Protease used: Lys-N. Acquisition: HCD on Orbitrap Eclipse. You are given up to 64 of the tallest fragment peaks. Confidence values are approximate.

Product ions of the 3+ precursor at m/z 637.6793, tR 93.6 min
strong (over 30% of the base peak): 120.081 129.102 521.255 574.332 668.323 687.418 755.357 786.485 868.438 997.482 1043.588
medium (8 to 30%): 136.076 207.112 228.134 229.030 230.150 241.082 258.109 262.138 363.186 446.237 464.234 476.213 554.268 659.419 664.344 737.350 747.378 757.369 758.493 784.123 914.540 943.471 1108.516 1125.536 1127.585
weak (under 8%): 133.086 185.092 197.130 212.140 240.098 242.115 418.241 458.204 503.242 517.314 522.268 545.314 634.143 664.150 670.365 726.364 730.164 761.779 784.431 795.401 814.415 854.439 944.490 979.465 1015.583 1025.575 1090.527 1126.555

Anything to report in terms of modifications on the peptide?
None.

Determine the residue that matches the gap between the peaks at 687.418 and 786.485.
The separation is 99.067, consistent with valine (V) at residue mass 99.068.

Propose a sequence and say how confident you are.
1. KLGFAGLVQEISFGTTKD, 99%

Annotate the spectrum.
262.14 [y2], 363.19 [y3], 464.23 [y4], 521.26 [y5], 668.32 [y6], 755.36 [y7], 868.44 [y8], 997.48 [y9], 1125.54 [y10], 517.31 [b5], 574.33 [b6], 687.42 [b7], 786.49 [b8], 914.54 [b9], 1043.59 [b10], 503.24 [y5-H2O], 737.35 [y7-H2O], 979.47 [y9-H2O], 1108.52 [y10-NH3], 554.27 [y10-H2O++], 1025.58 [b10-H2O], 659.42 [a7], 758.49 [a8], 212.14 [int TK-H2O], 228.13 [int VQ], 230.15 [int TK], 240.10 [int QE-H2O], 258.11 [int QE], 120.08 [imm. F]

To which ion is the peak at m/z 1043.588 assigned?
The peak at m/z 1043.588 is assigned to b10, which represents the first 10 residues (KLGFAGLVQE), charge 1+.